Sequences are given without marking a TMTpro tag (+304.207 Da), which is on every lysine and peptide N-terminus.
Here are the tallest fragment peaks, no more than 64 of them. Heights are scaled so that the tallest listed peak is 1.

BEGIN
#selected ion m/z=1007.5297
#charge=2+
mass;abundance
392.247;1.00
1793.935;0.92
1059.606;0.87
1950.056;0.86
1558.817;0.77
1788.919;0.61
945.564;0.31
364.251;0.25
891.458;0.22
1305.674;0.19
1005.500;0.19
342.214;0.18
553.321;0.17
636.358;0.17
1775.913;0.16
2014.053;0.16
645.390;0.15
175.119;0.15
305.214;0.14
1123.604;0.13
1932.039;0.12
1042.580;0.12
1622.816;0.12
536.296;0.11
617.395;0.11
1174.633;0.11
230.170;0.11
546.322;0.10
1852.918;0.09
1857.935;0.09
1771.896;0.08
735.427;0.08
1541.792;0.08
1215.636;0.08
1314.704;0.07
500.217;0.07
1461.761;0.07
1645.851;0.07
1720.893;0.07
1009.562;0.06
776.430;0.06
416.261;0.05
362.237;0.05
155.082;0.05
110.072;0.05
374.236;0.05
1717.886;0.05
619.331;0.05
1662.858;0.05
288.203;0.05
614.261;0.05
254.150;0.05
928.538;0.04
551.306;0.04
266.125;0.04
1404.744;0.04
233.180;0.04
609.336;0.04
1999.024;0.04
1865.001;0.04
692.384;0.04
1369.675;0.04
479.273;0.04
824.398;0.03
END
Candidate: SPGVMDNPLVM[Oxidation]HQLR, probability 99%
Share of listed intensity explained: 60% | Bond coverage: 12 of 14 | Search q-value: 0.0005 | Organism: Homo sapiens
Peak identities: 175.12 [y1+] | 288.20 [y2+] | 416.26 [y3+] | 553.32 [y4+] | 1009.56 [y8+] | 1123.60 [y9+] | 1369.68 [y11+] | 1622.82 [y14+] | 392.25 [b1+] | 546.32 [b3+] | 645.39 [b4+] | 776.43 [b5+] | 891.46 [b6+] | 1005.50 [b7+] | 1215.64 [b9+] | 1314.70 [b10+] | 536.30 [y4-NH3+] | 636.36 [y5-CH4SO+] | 735.43 [y6-CH4SO+] | 945.56 [y8-CH4SO+] | 1059.61 [y9-CH4SO+] | 1174.63 [y10-CH4SO+] | 1305.67 [y11-CH4SO+] | 1404.74 [y12-CH4SO+] | 1461.76 [y13-CH4SO+] | 1558.82 [y14-CH4SO+] | 1662.86 [b13-CH4SO+] | 364.25 [a1+] | 617.40 [a4+] | 2014.05 [prec+] | 254.15 [PGV internal] | 500.22 [PGVMD internal] | 614.26 [PGVMDN internal] | 110.07 [imm H] | 305.21 [whole tag]

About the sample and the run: The sample under study is from Homo sapiens. Proteins were digested with trypsin. Recorded on Q Exactive HF-X. These are deconvoluted peaks, so an ion of higher charge, the precursor included, can appear at its 1+ m/z.